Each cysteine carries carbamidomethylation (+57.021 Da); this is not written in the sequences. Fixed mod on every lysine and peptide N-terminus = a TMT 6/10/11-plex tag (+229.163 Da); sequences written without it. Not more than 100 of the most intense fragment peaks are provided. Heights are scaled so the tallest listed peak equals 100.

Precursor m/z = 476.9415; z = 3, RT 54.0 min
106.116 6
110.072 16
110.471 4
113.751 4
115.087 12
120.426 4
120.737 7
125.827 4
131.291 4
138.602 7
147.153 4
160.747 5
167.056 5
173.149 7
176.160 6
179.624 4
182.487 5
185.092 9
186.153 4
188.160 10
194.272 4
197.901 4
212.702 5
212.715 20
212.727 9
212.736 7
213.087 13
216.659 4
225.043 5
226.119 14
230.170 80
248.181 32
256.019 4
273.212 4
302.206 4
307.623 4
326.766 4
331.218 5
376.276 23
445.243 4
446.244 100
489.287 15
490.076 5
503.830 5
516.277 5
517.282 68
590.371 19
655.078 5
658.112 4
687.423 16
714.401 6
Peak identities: 376.28 = y1, 590.37 = y3, 687.42 = y4, 331.22 = b1, 446.24 = b2, 517.28 = b3, 489.29 = a3, 230.17 = whole tag
Top hit: TDAPQPDVK (prob. 98%)
Formula: C57[13C]8H107N13[15N]2O20
Theoretical neutral mass: 1427.8026 Da
Precursor error: +0.1 ppm
Matched intensity: 52%
Cleavages seen: 6 of 8
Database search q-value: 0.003
Source protein: Calnexin (CANX, P27824)

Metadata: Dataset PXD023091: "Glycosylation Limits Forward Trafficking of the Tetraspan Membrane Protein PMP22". Sample species: Homo sapiens. HEK293 cells transfected with myc-PMP22 variants; anti-myc co-IP from CHAPS lysates, chloroform/methanol precipitation, trypsin digestion, TMT 6-plex labelling; MudPIT LC-MS/MS on Q Exactive HF or Exploris 480, DDA HCD. Sample details: strain: HEK293; material: cell lysate; treatment: anti-myc co-immunoprecipitation (PMP22 bait); extract: anti-myc immunoprecipitate; method: TMT 6-plex, MudPIT LC-MS/MS. Proteolysis: trypsin. Fragmentation by HCD.